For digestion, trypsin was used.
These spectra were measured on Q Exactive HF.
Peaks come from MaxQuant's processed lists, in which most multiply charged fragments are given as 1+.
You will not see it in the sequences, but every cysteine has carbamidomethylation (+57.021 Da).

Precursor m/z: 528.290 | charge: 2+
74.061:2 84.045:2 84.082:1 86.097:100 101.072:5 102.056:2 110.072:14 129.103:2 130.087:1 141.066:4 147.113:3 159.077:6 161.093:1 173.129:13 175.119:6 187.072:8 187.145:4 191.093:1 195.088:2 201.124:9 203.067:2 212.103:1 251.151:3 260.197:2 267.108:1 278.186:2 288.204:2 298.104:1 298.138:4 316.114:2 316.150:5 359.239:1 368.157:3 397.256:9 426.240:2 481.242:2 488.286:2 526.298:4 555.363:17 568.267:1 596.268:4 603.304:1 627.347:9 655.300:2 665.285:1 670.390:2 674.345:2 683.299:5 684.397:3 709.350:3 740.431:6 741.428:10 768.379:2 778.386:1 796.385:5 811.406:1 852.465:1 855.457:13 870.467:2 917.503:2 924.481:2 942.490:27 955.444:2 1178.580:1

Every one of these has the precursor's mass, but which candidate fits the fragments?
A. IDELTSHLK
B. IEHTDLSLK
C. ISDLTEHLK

Option: C; peptide: ISDLTEHLK.

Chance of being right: 0.99
Ions assigned: 74.061 = Imm-T, 84.045 = Imm-E-H2O, 84.082 = Imm-K-NH3, 86.097 = Imm-L/I, 102.056 = Imm-E, 110.072 = Imm-H, 129.103 = y1-H2O, 130.087 = y1-NH3, 147.113 = y1, 173.129 = a2, 201.124 = b2, 203.067 = int. SD, 251.151 = int. HL, 260.197 = y2, 267.108 = int. EH, 298.138 = b3-H2O, 316.150 = b3, 368.157 = int. TEH, 397.256 = y3, 481.242 = int. LTEH, 526.298 = y4, 627.347 = y5, 740.431 = y6, 796.385 = b7, 855.457 = y7, 924.481 = y8-H2O, 942.490 = y8